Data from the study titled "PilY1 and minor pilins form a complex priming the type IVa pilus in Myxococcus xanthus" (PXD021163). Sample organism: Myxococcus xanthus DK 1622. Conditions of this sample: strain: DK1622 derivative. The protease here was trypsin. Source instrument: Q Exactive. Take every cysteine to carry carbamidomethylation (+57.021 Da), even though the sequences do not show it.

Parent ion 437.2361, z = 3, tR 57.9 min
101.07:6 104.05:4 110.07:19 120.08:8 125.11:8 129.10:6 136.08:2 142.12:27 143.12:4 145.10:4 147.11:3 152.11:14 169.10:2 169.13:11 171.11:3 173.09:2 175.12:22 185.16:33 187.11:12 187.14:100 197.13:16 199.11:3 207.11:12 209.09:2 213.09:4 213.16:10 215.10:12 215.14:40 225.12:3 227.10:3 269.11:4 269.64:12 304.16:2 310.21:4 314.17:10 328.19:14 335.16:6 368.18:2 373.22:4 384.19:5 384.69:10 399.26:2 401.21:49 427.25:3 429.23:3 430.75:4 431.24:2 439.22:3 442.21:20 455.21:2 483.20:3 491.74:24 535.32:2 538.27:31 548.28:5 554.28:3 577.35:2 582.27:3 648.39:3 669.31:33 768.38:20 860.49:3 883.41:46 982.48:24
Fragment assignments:
175.12: y1 +R
304.16: y2 +E
401.21: y3 +P
538.27: y4 +H
269.64: y4++
669.31: y5 +M
335.16: y5++
768.38: y6 +V
384.69: y6++
883.41: y7 +D
442.21: y7++
982.48: y8 +V
491.74: y8++
548.28: y9++ +I
215.14: b2 +LT
384.19: y3-NH3
197.13: b2-H2O
310.21: b3-H2O
187.14: a2
185.16: int IV-CO
187.11: int VD-CO
199.11: int PE-CO
209.09: int PE-H2O
213.16: int IV
215.10: int VD
227.10: int PE
269.11: int MH
314.17: int VDV
328.19: int IVD
368.18: int VMH
427.25: int IVDV
429.23: int TIVD
483.20: int DVMH
104.05: immonium M
110.07: immonium H
Peptide: LTIVDVMHPER (prob. 99%)
PTMs: none
Monoisotopic mass: 1308.6860 Da
Mass error: +0.4 ppm
Bond coverage: 9 of 10
Protein: Peptidase, S9B (Dipeptidyl peptidase IV) subfamily (MXAN_6038, Q1CZK0)
Observed mass: 1308.686 Da
Order not fixed by the main ion series: L1-T2